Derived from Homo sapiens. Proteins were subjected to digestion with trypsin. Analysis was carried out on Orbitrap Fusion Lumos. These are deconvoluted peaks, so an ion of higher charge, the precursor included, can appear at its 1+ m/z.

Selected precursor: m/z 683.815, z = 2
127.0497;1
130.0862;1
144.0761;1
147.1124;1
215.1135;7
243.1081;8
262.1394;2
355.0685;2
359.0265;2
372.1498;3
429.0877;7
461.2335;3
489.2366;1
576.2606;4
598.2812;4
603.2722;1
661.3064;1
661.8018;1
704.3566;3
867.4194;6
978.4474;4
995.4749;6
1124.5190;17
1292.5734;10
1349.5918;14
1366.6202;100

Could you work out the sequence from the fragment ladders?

The precursor m/z of 683.815 at charge 2+ translates to a neutral mass of 1365.615 Da.

y series, reading in from the C-terminus, initial value water plus a proton (19.018):
y1 147.1124: +128.0946 = K
y2 262.1394: +115.0270 = D
y4 461.2335: +199.0941 = possibly A + Q
y5 576.2606: +115.0271 = D
y6 704.3566: +128.0960 = K
y7 867.4194: +163.0628 = Y
y8 995.4749: +128.0555 = Q
y9 1124.5190: +129.0441 = E
From the last y ion up to MH+: 242.10 = possibly N + Q

For the b series, read from the N-terminus and start from a proton (1.007):
b2 243.1081: +242.1008 = possibly N + Q
b3 372.1498: +129.0417 = E

The steps fix <gap 242.1008>EQYKD<gap 199.0941>DK, where a mass stands for residues that they leave open.

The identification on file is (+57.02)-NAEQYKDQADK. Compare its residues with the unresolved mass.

(+57.02)-NA accounts for the 242.1008 gap (calc. 242.102).
QA accounts for the 199.0941 gap (calc. 199.096).
The peptide's calculated mass is 1365.616 Da.

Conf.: 0.85
Annotation:
1366.6202: parent
1124.5190: y(9)
243.1081: b(2)
215.1135: a(2)
995.4749: y(8)
867.4194: y(7)
978.4474: y(8)-NH3
576.2606: y(5)
598.2812: y(10) 2+
461.2335: y(4)
704.3566: y(6)
372.1498: b(3)
262.1394: y(2)
147.1124: y(1)
489.2366: y(8)-H2O 2+
130.0862: y(1)-NH3
144.0761: a(1)